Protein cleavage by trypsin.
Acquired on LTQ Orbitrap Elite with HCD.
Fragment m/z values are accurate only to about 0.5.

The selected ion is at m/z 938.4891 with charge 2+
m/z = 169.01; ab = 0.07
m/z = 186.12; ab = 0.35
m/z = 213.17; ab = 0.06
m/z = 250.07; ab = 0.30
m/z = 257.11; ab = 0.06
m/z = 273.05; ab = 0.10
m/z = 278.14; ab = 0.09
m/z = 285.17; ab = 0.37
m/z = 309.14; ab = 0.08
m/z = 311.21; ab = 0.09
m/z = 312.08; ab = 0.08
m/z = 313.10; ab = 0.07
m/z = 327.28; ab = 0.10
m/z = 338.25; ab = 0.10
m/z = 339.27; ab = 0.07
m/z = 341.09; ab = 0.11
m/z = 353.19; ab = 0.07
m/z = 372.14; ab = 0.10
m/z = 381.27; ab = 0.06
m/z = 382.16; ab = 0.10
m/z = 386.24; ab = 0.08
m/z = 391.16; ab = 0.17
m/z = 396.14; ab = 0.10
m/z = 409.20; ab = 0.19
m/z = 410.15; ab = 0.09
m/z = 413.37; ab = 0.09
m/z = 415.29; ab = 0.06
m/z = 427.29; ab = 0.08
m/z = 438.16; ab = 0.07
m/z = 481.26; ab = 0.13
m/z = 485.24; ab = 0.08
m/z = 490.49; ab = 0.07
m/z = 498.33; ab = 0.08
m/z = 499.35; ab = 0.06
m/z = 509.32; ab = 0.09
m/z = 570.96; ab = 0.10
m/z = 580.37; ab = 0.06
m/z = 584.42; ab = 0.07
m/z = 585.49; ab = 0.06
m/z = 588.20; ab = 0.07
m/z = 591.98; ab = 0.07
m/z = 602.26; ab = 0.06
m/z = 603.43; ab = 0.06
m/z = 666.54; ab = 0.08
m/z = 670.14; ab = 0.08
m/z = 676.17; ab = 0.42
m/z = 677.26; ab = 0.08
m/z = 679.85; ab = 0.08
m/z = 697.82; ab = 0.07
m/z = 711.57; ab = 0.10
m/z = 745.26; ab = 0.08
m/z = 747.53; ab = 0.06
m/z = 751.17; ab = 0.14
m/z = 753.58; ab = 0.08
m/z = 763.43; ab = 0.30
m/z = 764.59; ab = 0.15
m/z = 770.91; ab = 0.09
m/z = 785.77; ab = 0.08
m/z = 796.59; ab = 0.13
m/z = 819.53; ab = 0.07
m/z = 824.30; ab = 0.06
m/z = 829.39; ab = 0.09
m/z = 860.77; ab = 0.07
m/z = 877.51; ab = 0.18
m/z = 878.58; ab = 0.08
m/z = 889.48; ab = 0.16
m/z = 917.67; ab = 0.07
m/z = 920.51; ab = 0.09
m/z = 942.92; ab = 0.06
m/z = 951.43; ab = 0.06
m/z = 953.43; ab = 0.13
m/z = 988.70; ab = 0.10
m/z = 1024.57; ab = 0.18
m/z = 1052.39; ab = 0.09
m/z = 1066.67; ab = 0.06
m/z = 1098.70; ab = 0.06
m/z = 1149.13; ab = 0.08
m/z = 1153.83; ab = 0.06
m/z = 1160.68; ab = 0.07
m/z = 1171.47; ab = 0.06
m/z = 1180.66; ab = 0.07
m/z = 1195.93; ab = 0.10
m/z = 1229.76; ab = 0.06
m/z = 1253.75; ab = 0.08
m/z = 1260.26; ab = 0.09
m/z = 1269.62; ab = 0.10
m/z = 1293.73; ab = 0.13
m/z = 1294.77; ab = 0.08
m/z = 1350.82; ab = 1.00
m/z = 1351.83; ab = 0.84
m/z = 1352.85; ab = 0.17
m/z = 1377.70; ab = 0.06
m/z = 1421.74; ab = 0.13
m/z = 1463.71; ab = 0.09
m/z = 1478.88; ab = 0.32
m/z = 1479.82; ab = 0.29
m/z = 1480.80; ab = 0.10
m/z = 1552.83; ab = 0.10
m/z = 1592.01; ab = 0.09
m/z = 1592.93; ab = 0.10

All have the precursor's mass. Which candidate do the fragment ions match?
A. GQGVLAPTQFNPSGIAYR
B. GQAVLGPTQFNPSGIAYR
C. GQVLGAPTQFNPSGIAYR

The answer is GQVLGAPTQFNPSGIAYR, option C. Matched b and y ions: 12 for A, 11 for B and 16 for C.

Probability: 99%
Fragment ions: 338.25 y2 | 409.20 y3 | 666.54 y6 | 763.43 y7 | 877.51 y8 | 1024.57 y9 | 1253.75 y11 | 1350.82 y12 | 676.17 y12^2+ | 1421.74 y13 | 711.57 y13^2+ | 1478.88 y14 | 1592.01 y15 | 796.59 y15^2+ | 186.12 b2 | 285.17 b3 | 391.16 y3-18 | 169.01 b2-17 | 381.27 b4-17 | 438.16 b5-17 | 509.32 b6-17 | 257.11 a3 | 427.29 a5 | 498.33 a6 | 764.59 y7 isotope | 878.58 y8 isotope | 1351.83 y12 isotope | 1479.82 y14 isotope | 1592.93 y15 isotope